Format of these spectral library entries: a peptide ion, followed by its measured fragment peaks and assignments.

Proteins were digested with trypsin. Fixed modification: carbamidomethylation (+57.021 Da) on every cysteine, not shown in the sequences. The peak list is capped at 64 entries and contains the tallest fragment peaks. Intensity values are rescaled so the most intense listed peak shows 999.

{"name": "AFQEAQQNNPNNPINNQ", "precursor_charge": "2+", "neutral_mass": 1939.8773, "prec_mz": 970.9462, "peak_mz": [147.077, 183.150, 191.118, 212.067, 226.083, 227.067, 229.094, 244.092, 258.108, 261.120, 276.134, 309.119, 311.136, 325.188, 326.146, 329.146, 340.124, 341.110, 347.172, 357.152, 358.136, 375.163, 405.179, 439.237, 460.279, 476.217, 502.234, 511.216, 511.325, 519.258, 529.239, 536.283, 539.220, 547.250, 567.286, 568.274, 585.300, 624.407, 633.299, 675.305, 682.299, 699.341, 764.377, 765.363, 803.366, 813.357, 876.388, 883.374, 886.523, 893.416, 900.388, 910.441, 917.411, 990.437, 1001.457, 1002.460, 1007.470, 1014.427, 1031.468, 1225.545, 1322.557, 1339.555, 1356.599, 1357.580], "rel": [51, 188, 71, 53, 72, 59, 204, 109, 162, 229, 72, 53, 117, 245, 152, 185, 69, 178, 186, 133, 330, 359, 50, 221, 95, 232, 46, 54, 136, 48, 48, 47, 50, 225, 62, 435, 999, 58, 107, 137, 44, 119, 50, 122, 165, 65, 65, 50, 44, 245, 55, 499, 65, 57, 61, 135, 48, 241, 206, 47, 67, 155, 129, 61], "ann": ["y1", "", "a2", "", "", "", "int(NN)", "y2-NH3", "int(QE)", "y2", "int(FQ)", "", "int(QEA-H2O)", "int(NPI)", "int(NNP)", "int(QEA)", "", "", "b3", "y3-H2O", "y3-NH3", "y3", "int(FQE)", "", "", "b4", "", "", "", "a5", "b5-H2O", "int(PNNPI)", "", "b5", "", "y5-NH3", "y5", "", "", "b6", "", "y6", "", "", "b7", "", "", "", "", "y8-NH3", "b8-NH3", "y8", "b8", "", "", "", "y9-NH3", "b9-NH3", "b9", "b11-NH3", "", "b12-NH3", "b12", ""]}
Est. probability: 99%